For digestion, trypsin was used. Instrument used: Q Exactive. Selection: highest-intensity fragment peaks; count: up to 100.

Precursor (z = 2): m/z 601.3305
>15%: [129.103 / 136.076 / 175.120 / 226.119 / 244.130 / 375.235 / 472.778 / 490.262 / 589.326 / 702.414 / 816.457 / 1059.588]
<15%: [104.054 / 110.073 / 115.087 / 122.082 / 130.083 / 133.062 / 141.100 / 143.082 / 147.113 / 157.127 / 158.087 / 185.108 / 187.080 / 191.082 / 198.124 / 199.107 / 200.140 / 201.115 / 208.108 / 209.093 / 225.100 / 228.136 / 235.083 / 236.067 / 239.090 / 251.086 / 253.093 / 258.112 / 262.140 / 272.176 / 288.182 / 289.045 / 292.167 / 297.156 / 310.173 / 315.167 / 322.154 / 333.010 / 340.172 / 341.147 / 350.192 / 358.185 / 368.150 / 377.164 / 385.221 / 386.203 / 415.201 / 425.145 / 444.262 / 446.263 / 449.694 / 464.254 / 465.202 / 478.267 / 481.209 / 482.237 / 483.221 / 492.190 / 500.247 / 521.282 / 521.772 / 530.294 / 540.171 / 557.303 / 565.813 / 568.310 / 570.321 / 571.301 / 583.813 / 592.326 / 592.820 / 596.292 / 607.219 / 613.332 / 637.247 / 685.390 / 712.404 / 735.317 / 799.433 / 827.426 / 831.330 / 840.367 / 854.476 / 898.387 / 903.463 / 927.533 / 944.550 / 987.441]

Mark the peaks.
y7	816.457
y6	702.414
y5	589.326
y3	375.235
int. DK	244.130
y4	490.262
y8++	472.778
y9	1059.588
y1	175.120
y8	944.550
a2	115.087
parent-NH3++	592.820
y7-NH3	799.433
b2	143.082
y9++	530.294
b5	500.247
b5-NH3	483.221
y10++	565.813
b6	613.332
b8	827.426
b3	258.112
b4	386.203
b5-H2O	482.237
b7	712.404
parent-H2O++	592.326
y10-NH3++	557.303
int. ADK	315.167
int. NL	228.136
y6-NH3	685.390
int. NL-CO	200.140
y8-NH3	927.533
y9-H2O++	521.282

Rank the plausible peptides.
AADKNLVDSLR [99%]

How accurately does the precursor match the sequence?
The calculated m/z is 601.3304, so the error is +0.2 ppm.

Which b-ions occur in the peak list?
b2, b3, b4, b5, b6, b7 and b8.

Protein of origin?
60S ribosomal protein L7 (GSPATT00002124001, A0DG29), residues 144 to 154; it is shared, with other genes numbering 1.